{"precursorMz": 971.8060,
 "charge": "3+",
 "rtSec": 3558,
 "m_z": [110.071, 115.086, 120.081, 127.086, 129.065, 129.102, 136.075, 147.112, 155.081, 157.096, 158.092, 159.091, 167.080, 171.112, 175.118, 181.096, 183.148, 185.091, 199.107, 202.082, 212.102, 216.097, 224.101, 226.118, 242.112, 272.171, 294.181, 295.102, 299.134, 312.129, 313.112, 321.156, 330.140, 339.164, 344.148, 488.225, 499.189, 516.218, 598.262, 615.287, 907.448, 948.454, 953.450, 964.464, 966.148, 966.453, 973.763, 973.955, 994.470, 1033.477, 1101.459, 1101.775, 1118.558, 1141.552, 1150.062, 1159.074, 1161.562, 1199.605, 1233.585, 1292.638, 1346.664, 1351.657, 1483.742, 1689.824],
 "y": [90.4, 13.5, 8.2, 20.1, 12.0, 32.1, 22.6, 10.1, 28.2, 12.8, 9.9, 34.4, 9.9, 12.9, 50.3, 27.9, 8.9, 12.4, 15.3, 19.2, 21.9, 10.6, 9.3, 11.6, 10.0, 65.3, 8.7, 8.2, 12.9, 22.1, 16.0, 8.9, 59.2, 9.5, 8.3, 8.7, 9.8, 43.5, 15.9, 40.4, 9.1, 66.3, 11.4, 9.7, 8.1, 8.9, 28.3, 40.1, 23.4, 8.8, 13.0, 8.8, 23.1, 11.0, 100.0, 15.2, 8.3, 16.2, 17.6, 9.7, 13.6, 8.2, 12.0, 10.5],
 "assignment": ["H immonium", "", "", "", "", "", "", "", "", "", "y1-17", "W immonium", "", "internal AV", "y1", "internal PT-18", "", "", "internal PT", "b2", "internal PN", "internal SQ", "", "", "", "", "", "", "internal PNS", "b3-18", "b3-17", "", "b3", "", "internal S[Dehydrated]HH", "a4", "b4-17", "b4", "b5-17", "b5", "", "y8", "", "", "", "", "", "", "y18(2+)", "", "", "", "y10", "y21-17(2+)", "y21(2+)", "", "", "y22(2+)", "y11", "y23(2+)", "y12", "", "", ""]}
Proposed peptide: NSQWVPTLPNSS[Dehydrated]HHLDAVPC[Carbamidomethyl]STTINR, probability 0.25; NSQWVPTLPNS[Dehydrated]SHHLDAVPC[Carbamidomethyl]STTINR, probability 0.15

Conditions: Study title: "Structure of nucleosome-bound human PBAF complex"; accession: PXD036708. Biological source: Homo sapiens. The sample: strain: Expi293F; material: purified recombinant PBAF complex bound to acetylated nucleosome; treatment: DSS cross-linking with ADP-BeF3. The proteins had been digested by trypsin. Instrument: Q Exactive (fragmentation by HCD).